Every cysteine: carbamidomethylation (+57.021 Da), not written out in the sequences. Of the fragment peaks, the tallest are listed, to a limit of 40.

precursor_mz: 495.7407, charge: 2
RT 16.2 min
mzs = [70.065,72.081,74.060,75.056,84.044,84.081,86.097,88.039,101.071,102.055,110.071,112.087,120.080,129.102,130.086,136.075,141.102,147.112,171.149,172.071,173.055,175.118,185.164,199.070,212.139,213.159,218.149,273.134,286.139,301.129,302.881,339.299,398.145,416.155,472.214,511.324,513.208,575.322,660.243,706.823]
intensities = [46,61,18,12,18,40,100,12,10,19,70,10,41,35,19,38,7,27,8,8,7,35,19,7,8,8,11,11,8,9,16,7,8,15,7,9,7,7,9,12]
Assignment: HYDPM[Oxidation]IAK
Estimated confidence: 99%
Mods: oxidation on M5
Theoretical neutral mass: 989.4641 Da
Precursor mass error: +2.8 ppm
Matched intensity: 58%
Bond coverage: 6 of 7
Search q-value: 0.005
Species: Mus musculus
Annotation: immonium L/I = 86.10, immonium H = 110.07, immonium P = 70.07, immonium K-NH3 = 84.08, immonium Y = 136.08, y1-H2O = 129.10, y1 = 147.11, y1-NH3 = 130.09, b3 = 416.16, immonium D = 88.04, y2 = 218.15, a2 = 273.13, b5 = 660.24, b2 = 301.13, y5-CH4SO = 511.32, b3-H2O = 398.15, y5 = 575.32, b4 = 513.21

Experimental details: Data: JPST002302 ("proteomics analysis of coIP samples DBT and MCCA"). Sample: Mus musculus. The sample: genotype: wild type; treatment: anti-MCCA antibody pull-down. Proteolysis was carried out with trypsin. Instrument used: Q Exactive. Fragmentation used: HCD.